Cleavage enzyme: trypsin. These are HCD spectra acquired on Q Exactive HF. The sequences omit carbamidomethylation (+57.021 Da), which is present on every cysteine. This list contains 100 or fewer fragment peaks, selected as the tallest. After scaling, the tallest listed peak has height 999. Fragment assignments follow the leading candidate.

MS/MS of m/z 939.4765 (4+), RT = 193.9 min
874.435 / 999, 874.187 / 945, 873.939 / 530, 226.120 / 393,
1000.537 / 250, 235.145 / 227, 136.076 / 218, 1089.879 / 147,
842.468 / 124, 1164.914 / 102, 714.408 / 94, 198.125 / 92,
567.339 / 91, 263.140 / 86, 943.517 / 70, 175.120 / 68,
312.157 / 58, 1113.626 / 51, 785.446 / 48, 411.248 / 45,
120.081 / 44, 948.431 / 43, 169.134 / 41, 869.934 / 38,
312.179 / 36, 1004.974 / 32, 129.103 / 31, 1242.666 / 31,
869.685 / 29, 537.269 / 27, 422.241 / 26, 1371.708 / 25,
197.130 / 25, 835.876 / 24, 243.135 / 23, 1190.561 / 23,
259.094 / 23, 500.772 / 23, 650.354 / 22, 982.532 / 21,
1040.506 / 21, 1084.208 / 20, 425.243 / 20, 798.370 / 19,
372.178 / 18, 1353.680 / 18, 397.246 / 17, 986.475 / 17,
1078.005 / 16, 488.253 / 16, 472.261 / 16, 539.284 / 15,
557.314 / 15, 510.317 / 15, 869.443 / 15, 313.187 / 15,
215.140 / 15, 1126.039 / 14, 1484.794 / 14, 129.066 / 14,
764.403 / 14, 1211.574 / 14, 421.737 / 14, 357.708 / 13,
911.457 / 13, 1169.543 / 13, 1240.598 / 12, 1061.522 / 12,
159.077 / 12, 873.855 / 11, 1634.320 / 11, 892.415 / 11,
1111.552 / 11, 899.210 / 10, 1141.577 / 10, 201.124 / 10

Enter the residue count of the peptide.
33 amino acid residues.

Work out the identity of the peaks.
175.120 y1, 312.179 y2, 411.248 y3, 510.317 y4, 567.339 y5, 714.408 y6, 357.708 y6(2+), 785.446 y7, 842.468 y8, 421.737 y8(2+), 943.517 y9, 472.261 y9(2+), 1000.537 y10, 500.772 y10(2+), 1113.626 y11, 557.314 y11(2+), 1242.666 y12, 1371.708 y13, 1484.794 y14, 1141.577 y20(2+), 1634.320 y29(2+), 1089.879 y29(3+), 1164.914 y31(3+), 873.939 y31(4+), 263.140 b2, 488.253 b4, 982.532 y10-18, 235.145 a2, 312.157 PVD internal, 372.178 LEE internal, 422.241 VPQP internal, 425.243 PVDI internal, 537.269 PQPVD internal, 539.284 PVDIN internal, 650.354 PQPVDI internal, 120.081 imm F, 136.076 imm Y, 874.187 y31(4+)+i, 874.435 y31(4+)+2i

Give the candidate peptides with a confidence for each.
YVPQPVDINTCSVYDKYDILEEIGTGAFGVVHR
Confidence: secure